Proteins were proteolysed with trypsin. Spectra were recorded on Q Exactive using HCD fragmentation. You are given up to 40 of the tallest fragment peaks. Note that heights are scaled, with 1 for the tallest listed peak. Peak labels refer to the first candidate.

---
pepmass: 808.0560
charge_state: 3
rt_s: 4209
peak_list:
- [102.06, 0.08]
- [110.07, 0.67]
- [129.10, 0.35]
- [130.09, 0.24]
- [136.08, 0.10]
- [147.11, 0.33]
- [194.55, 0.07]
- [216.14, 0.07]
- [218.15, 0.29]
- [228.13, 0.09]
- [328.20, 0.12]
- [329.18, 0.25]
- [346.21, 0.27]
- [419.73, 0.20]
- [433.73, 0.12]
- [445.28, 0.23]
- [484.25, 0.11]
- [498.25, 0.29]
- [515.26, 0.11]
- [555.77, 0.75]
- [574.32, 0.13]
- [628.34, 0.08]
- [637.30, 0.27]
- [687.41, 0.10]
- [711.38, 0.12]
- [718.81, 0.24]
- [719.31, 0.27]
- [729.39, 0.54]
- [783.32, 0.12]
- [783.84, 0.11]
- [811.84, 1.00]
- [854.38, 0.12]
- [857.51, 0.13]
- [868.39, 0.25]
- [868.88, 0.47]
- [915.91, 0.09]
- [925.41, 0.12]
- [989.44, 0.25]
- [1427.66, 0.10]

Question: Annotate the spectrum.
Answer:
- y1 +K, 147.11
- y2 +A, 218.15
- y3 +Q, 346.21
- y4 +V, 445.28
- y5 +E, 574.32
- y6 +L, 687.41
- y8 +GI, 857.51
- y12, 1427.66
- b5, 515.26
- b6 +L, 628.34
- b7 +T, 729.39
- b8++ +H, 433.73
- b9++ +E, 498.25
- b10++ +D, 555.77
- b11++ +Y, 637.30
- b12++ +M[Dioxidation], 718.81
- b13++ +E, 783.32
- b14++ +G, 811.84
- b15++ +I, 868.39
- b17++ +LE, 989.44
- y1-H2O, 129.10
- y1-NH3, 130.09
- y3-H2O, 328.20
- y3-NH3, 329.18
- b7-H2O, 711.38
- b16-H2O++, 915.91
- int. VQ, 228.13
- imm E, 102.06
- imm H, 110.07
- imm Y, 136.08
- b12++ iso1, 719.31
- b15++ iso1, 868.88

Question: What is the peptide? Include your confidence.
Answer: RGATELTHEDYM[Dioxidation]EGILEVQAK (high, 90%)

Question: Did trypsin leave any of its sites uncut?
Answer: The sequence shows 1: after R1.